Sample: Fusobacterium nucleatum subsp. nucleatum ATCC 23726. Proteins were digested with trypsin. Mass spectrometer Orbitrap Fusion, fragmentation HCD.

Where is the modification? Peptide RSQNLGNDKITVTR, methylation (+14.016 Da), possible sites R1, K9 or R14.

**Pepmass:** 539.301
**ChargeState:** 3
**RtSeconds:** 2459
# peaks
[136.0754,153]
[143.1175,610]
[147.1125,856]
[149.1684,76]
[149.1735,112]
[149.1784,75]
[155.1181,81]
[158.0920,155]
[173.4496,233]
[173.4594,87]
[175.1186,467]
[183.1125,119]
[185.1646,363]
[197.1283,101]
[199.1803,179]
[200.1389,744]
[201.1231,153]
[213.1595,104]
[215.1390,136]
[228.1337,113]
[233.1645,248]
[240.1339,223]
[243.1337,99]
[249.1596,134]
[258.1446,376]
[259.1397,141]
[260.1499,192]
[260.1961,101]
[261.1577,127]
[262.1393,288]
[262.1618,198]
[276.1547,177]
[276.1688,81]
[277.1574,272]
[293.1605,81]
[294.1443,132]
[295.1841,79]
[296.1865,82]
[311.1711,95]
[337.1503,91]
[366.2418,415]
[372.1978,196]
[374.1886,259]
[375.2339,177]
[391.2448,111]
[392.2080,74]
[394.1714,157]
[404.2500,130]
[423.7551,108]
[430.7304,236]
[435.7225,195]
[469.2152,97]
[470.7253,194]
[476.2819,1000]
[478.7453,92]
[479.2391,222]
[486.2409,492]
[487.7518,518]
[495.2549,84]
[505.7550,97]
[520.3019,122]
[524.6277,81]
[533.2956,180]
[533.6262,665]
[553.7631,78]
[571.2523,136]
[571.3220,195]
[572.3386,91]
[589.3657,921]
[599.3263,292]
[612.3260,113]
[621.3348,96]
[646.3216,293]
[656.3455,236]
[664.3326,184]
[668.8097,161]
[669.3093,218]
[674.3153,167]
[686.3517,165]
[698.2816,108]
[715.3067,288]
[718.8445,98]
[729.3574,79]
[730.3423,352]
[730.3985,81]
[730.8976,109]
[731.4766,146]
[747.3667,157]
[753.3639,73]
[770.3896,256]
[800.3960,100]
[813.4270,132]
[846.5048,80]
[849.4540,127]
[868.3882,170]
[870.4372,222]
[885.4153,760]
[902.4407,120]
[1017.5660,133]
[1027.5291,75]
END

Evidence: y1 at 175.1186, y4 at 476.2819 and y5 at 589.3657. Fits K9. Does not fit R14. y6^2 at 366.2418, b4 at 486.2409 and b8 at 885.4153 will fit K9 but will not fit R1. Site assignment: K9 (RSQNLGNDK[Methyl]ITVTR).

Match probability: 90%
Annotation: {"158.0920": "y1-NH3", "175.1186": "y1", "259.1397": "y2-NH3", "276.1688": "y2", "295.1841": "y5^2", "366.2418": "y6^2", "372.1978": "b3", "375.2339": "y3", "423.7551": "y7^2", "469.2152": "b4-NH3", "476.2819": "y4", "486.2409": "b4", "505.7550": "b9-NH3^2", "533.2956": "p-H2O^3", "533.6262": "p-NH3^3", "572.3386": "y5-NH3", "589.3657": "y5", "599.3263": "b5", "612.3260": "b11-H2O^2", "621.3348": "b11^2", "656.3455": "b6", "730.3985": "y13^2", "730.8976": "y13^2 iso1", "731.4766": "y6", "753.3639": "b7-NH3", "770.3896": "b7", "846.5048": "y7", "868.3882": "b8-NH3", "885.4153": "b8", "1017.5660": "y9", "1027.5291": "b9"}